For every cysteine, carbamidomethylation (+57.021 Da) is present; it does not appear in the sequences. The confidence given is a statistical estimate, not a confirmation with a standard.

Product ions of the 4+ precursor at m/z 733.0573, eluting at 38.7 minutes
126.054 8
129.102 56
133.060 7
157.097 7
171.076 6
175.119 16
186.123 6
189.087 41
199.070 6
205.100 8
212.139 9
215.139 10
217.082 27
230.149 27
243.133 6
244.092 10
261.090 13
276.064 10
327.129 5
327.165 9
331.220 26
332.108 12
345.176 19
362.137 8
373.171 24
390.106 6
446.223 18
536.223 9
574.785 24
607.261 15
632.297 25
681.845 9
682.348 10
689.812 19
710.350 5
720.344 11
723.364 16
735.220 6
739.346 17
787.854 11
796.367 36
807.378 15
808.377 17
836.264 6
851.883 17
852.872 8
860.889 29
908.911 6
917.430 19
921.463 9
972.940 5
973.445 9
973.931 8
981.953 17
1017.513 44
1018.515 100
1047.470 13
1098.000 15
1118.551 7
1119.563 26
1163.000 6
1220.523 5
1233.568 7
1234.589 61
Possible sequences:
1. SEDCNETMEIENVDN(deam)NKTETEDRR | 90%
2. SEDCNETMEIENVDNN(deam)KTETEDRR | 5%
Localization is not certain.
Mods: deamidation on N15
Calculated mass: 2928.1985 Da
Mass error: +0.5 ppm
Matched intensity: 47%
From protein: Very large A-kinase anchor protein (CRYBG3, Q68DQ2)
Taxon: Homo sapiens
Neutral mass: 2928.200 Da
Stretches of unproven order: S1-E2, C4-E6, N16-D22
Annotated peaks for the leading candidate:
126.054 8 ?
129.102 56 ?
133.060 7 ?
157.097 7 ?
171.076 6 ?
175.119 16 y(1)
186.123 6 ?
189.087 41 a(2)
199.070 6 b(2)-H2O
205.100 8 ?
212.139 9 int(KT-H2O)
215.139 10 int(EI-CO)
217.082 27 b(2)
230.149 27 int(KT)
243.133 6 int(EI)
244.092 10 int(NE)
261.090 13 int(ME)
276.064 10 int(DC)
327.129 5 ?
327.165 9 ?
331.220 26 y(2)
332.108 12 b(3)
345.176 19 ?
362.137 8 int(ETM)
373.171 24 ?
390.106 6 int(DCN)
446.223 18 ?
536.223 9 ?
574.785 24 y(9)^2+
607.261 15 ?
632.297 25 y(10)^2+
681.845 9 ?
682.348 10 ?
689.812 19 y(11)^2+
710.350 5 ?
720.344 11 ?
723.364 16 ?
735.220 6 b(6)
739.346 17 y(12)^2+
787.854 11 y(13)-NH3^2+
796.367 36 y(13)^2+
807.378 15 ?
808.377 17 ?
836.264 6 b(7)
851.883 17 y(14)-H2O^2+
852.872 8 ?
860.889 29 y(14)^2+
908.911 6 y(15)-NH3^2+
917.430 19 y(15)^2+
921.463 9 ?
972.940 5 y(16)-H2O^2+
973.445 9 y(16)-NH3^2+
973.931 8 ?
981.953 17 y(16)^2+
1017.513 44 ?
1018.515 100 ?
1047.470 13 y(17)^2+
1098.000 15 y(18)^2+
1118.551 7 ?
1119.563 26 ?
1163.000 6 ?
1220.523 5 ?
1233.568 7 ?
1234.589 61 ?

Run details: This one is from Homo sapiens. Sample details: clinical group: histologically normal; time: adult; material: testis; extract: basic reversed-phase peptide fractionation; method: basic reversed-phase fractionation, LTQ Orbitrap Elite; fraction: 08. The digesting enzyme was trypsin. Peptides were fragmented with HCD.